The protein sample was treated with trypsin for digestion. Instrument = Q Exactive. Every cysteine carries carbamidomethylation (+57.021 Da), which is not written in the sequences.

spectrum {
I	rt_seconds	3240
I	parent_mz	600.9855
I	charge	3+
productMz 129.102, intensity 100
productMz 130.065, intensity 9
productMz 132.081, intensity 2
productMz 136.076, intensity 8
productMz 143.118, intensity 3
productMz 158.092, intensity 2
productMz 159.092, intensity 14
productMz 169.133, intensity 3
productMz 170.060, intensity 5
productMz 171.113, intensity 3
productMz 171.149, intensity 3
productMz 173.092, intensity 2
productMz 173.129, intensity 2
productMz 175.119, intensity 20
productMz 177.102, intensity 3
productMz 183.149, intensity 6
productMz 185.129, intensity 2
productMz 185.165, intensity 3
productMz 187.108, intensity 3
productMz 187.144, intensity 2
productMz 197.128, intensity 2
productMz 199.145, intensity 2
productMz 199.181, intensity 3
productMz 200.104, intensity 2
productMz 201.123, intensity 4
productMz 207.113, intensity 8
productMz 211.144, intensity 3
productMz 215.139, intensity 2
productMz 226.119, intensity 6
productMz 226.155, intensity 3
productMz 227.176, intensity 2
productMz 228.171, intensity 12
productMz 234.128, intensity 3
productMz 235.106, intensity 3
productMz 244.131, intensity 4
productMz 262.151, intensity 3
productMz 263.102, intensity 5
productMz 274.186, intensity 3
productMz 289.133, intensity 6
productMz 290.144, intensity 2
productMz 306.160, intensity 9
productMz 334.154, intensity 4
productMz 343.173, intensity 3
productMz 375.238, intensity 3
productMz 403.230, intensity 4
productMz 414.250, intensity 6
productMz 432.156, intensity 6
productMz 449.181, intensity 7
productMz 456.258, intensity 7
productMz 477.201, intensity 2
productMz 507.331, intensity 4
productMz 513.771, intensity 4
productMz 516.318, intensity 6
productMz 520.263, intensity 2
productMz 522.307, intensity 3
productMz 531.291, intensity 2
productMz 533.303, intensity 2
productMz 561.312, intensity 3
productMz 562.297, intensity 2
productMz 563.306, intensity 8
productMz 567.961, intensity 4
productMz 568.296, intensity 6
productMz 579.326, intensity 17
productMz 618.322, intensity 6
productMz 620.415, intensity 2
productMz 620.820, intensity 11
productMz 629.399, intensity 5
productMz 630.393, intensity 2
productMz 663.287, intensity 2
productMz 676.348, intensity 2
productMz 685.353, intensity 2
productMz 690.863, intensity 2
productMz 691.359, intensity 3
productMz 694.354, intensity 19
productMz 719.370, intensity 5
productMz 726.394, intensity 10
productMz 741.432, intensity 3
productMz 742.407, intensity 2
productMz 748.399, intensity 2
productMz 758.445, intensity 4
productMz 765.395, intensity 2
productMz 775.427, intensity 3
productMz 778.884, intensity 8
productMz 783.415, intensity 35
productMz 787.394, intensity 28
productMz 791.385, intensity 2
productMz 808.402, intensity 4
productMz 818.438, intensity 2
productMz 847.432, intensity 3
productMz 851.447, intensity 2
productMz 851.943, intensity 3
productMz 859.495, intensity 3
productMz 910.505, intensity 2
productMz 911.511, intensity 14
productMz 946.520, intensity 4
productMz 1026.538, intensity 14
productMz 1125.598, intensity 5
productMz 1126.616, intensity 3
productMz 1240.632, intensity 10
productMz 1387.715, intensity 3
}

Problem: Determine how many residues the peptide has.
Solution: It contains 15 residues.

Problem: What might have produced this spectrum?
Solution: VKWFDVDKGFGFLSR (prob. 0.99)

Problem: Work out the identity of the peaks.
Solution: y7 = 783.42, y13²⁺ = 787.39, y1 = 175.12, y12²⁺ = 694.35, y5 = 579.33, W immonium = 159.09, y8 = 911.51, y9 = 1026.54, b2 = 228.17, y11²⁺ = 620.82, y6 = 726.39, y11 = 1240.63, internal WF-CO = 306.16, y13-NH3²⁺ = 778.88, y10²⁺ = 563.31, internal WFD = 449.18, y8²⁺ = 456.26, b3 = 414.25, y14³⁺ isotope = 568.30, y10 = 1125.60, internal FD = 263.10, internal LS = 201.12, internal DK = 244.13, y14³⁺ = 567.96, internal WF = 334.15, y9²⁺ = 513.77, y2 = 262.15, b2-NH3 = 211.14, internal FD-CO = 235.11, y3 = 375.24, y4 = 522.31, y14²⁺ isotope = 851.94, y5-NH3 = 562.30, y14²⁺ = 851.45, internal FDVD = 477.20, b5 = 676.35, y1-NH3 = 158.09, y12-H2O²⁺ = 685.35, internal LS-CO = 173.13